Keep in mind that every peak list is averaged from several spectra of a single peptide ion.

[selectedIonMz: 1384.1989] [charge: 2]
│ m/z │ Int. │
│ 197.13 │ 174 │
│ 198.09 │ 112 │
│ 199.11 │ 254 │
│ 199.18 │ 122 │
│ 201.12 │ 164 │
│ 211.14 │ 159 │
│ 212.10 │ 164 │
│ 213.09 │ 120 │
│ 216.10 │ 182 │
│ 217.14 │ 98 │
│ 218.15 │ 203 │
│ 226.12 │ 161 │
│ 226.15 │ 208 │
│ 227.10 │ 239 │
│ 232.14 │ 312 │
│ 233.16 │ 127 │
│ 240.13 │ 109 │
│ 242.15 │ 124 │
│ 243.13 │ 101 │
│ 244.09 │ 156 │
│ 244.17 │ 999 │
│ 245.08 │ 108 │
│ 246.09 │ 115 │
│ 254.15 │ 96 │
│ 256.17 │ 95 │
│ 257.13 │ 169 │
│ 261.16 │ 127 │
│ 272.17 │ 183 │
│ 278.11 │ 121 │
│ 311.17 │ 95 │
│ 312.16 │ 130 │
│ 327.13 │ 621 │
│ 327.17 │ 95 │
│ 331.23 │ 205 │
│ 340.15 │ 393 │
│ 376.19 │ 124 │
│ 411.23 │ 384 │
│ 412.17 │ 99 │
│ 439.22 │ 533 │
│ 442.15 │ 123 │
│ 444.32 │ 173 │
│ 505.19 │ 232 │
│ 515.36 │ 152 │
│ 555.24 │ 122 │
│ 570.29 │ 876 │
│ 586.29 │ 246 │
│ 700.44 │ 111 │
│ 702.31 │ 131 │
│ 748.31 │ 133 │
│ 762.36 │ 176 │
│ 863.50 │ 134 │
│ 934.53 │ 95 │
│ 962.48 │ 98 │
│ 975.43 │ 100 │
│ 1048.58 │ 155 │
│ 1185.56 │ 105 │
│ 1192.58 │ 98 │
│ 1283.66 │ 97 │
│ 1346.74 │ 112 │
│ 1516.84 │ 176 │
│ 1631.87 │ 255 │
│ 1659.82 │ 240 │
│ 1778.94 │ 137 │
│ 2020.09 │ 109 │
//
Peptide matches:
* MGMGQSGVGALFN(+0.98)GINALNAYNAALLAK - 99%
Bonds covered: 14 of 27
Labelled peaks: y16 at 1631.87; b5 at 505.19; y3 at 331.23; y2 at 218.15; y15 at 1516.84; y4 at 444.32; int NAA at 257.13; y2-NH3 at 201.12; y10 at 1048.58; y5 at 515.36; y17 at 1778.94; y8 at 863.50; b8 at 748.31; int GAL at 242.15; int LFN(+0.98) at 376.19; int GMG at 246.09; y13 at 1346.74; y7 at 700.44; y20 at 2020.09; y9 at 934.53; int AAL at 256.17

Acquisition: The sample was obtained from Escherichia coli. Fragmentation type: HCD.